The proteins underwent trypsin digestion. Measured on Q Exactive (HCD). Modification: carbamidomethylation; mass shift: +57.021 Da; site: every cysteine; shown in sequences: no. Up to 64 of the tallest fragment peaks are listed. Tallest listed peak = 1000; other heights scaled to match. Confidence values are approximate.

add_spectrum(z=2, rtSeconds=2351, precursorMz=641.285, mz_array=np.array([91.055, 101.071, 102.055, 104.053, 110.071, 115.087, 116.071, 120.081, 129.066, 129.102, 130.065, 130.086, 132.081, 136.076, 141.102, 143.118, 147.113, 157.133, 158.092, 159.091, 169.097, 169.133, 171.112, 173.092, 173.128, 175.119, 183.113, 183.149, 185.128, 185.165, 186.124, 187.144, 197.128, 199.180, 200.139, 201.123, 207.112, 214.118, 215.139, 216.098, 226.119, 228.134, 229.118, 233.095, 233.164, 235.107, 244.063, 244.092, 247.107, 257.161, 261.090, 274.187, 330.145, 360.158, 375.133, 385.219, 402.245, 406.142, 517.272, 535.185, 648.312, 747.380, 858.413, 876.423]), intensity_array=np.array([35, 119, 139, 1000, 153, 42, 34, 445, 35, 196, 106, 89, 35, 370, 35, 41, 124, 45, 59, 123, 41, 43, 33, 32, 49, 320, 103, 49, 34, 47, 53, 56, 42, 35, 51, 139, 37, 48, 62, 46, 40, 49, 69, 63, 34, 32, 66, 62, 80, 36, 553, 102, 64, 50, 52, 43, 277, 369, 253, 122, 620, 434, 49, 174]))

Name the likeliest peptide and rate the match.
(pyro)-QYMEVMDQVR
Posterior probability: 99%
Also possible: nothing close

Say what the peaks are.
y1 at 175.12, y2 at 274.19, y3 at 402.25, y4 at 517.27, y5 at 648.31, y6 at 747.38, y7 at 876.42, b3 at 406.14, b4 at 535.19, y1-17 at 158.09, y2-17 at 257.16, y3-17 at 385.22, y7-18 at 858.41, a2 at 247.11, internal QV-28 at 200.14, internal EV-28 at 201.12, internal DQ-28 at 216.10, internal QV at 228.13, internal EV at 229.12, internal ME-28 at 233.10, internal DQ at 244.09, internal ME at 261.09, internal MEV at 360.16, internal MDQ at 375.13, imm Q at 101.07, imm E at 102.06, imm M at 104.05, imm Y at 136.08

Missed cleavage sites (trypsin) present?
None were missed.

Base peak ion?
m/z: 104.053 | Ion: imm M | Description: the immonium ion of methionine